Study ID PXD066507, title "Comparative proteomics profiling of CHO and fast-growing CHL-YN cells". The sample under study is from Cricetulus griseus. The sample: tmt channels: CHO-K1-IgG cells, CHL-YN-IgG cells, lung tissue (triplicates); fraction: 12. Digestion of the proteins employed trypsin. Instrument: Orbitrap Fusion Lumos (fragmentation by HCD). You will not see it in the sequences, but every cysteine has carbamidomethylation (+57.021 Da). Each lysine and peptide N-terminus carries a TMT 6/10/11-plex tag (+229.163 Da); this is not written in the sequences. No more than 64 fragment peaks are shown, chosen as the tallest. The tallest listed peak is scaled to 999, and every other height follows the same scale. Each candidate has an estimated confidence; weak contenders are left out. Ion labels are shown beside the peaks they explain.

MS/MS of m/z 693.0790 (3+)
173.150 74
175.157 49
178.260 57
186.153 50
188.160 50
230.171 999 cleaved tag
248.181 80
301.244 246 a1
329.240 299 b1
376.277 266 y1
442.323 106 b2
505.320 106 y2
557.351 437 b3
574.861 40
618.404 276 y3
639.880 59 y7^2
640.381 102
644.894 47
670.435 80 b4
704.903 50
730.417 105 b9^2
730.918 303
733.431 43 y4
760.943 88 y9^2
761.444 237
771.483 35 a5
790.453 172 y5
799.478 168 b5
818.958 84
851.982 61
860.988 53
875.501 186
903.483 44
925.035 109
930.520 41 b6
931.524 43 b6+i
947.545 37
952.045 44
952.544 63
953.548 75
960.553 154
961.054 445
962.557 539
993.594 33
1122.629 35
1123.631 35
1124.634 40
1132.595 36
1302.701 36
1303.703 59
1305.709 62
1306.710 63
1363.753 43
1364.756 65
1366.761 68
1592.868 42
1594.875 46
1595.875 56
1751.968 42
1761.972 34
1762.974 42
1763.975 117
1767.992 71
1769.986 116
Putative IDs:
1. VLDLEMKGDIEK (almost certain, 99%)
Calculated mass: 2076.2109 Da | Precursor mass error: +2.0 ppm | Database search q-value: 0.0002